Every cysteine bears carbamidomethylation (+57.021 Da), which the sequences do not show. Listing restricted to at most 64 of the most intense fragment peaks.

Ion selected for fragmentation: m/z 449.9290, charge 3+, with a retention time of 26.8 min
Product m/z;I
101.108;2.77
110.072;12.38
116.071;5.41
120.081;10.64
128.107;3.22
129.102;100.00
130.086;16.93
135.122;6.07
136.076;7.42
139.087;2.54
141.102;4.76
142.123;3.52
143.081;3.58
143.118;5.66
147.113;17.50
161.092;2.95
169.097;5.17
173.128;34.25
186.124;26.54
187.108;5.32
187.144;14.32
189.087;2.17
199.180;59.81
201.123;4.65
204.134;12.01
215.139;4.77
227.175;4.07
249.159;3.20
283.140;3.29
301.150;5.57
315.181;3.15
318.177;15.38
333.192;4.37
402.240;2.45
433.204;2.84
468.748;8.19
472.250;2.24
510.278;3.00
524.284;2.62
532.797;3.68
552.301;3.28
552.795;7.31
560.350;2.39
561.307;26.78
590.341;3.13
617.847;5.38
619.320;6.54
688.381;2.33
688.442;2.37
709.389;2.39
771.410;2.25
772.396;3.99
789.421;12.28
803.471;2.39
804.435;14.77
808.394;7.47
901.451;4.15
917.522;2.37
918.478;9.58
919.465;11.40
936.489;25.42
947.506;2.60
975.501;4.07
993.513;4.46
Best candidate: LIGKFTRVDNGK [near certain, 99%]
Formula: C60H102N18O17
Monoisotopic mass: 1346.7670 Da
Error: -1.4 ppm
Explained intensity: 67%
Protein: Fatty acid-binding protein, intestinal (Fabp2, P55050)
Protein positions: 90-101
Species: Mus musculus
Labelled peaks:
- imm. K, 101.108
- imm. F, 120.081
- y_1-H2O, 129.102
- y_1-NH3, 130.086
- y_1, 147.113
- y_2-H2O, 186.124
- y_2-NH3, 187.108
- a_2, 199.180
- y_2, 204.134
- b_2, 227.175
- y_3-NH3, 301.150
- y_3, 318.177
- internal GKF, 333.192
- y_4, 433.204
- y_8++, 468.748
- internal TRVD, 472.250
- y_9-NH3++, 524.284
- y_9++, 532.797
- y_10-H2O++, 552.301
- y_10-NH3++, 552.795
- y_10++, 561.307
- y_11++, 617.847
- y_7-H2O, 771.410
- y_7-NH3, 772.396
- y_7, 789.421
- y_8-H2O, 918.478
- y_8-NH3, 919.465
- y_8, 936.489

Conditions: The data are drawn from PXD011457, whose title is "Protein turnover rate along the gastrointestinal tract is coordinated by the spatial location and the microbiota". Material from Mus musculus was analysed. Proteins were cut into peptides with trypsin. The fragmentation method was HCD.